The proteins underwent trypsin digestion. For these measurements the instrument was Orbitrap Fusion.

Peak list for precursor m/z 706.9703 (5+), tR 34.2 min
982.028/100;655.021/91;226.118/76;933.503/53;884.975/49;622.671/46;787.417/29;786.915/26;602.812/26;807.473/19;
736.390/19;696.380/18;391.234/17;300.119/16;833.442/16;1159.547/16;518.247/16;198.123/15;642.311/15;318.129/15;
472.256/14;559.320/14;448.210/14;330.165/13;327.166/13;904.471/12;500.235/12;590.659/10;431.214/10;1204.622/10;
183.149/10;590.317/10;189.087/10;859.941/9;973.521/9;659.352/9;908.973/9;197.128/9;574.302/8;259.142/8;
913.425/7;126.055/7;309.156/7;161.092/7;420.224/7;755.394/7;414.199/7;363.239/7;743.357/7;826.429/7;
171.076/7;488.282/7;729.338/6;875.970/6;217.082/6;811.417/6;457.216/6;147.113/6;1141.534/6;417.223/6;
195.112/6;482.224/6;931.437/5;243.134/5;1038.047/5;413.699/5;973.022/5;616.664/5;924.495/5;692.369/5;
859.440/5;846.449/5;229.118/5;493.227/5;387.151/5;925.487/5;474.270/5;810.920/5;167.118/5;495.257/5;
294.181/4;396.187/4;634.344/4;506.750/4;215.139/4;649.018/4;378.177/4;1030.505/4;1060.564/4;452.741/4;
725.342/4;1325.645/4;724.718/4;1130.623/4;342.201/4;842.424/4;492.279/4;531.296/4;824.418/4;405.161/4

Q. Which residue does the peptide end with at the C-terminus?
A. Lysine (K)

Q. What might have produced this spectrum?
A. {"TSELSPQTSVELAPQPPPVTGPIGSGVAHHANQVK": "very strong, 99%"}

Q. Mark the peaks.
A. y1 +K (147.11), y4 +NQV (488.28), y5 +A (559.32), y6 +H (696.38), y7 +H (833.44), y7++ (417.22), y8 +A (904.47), y8++ (452.74), y10 +GV (1060.56), y11++ +S (574.30), y12 +G (1204.62), y12++ (602.81), y13++ +I (659.35), y14+++ +P (472.26), y15++ +G (736.39), y16++ +T (786.92), y18++ +PV (884.98), y18+++ (590.32), y19++ +P (933.50), y19+++ (622.67), y20++ +P (982.03), y20+++ (655.02), b2 +TS (189.09), b3 +E (318.13), b4 +L (431.21), b5 +S (518.25), b7 +PQ (743.36), b9 +TS (931.44), b10 +V (1030.51), b11 +E (1159.55), y18-H2O++ (875.97), y19-H2O++ (924.50), y20-H2O++ (973.02), y20-NH3++ (973.52), b2-H2O (171.08), b3-H2O (300.12), b5-H2O (500.24), b7-H2O (725.34), b9-H2O (913.43), b11-H2O (1141.53), a2 (161.09), int. PP-CO (167.12), int. PP (195.11), int. PV (197.13), int. PQ-CO (198.12), int. EL-CO (215.14), int. SE (217.08), int. PQ (226.12), int. VE (229.12), int. EL (243.13), int. PPV (294.18), int. PQT-H2O (309.16), int. PQT (327.17), int. SEL (330.17), int. VEL (342.20), int. PPPV (391.23), int. SPQT (414.20), int. PQPP (420.22), int. PPPVT (492.28), int. PQTSVE (642.31), y16++ 13C (787.42)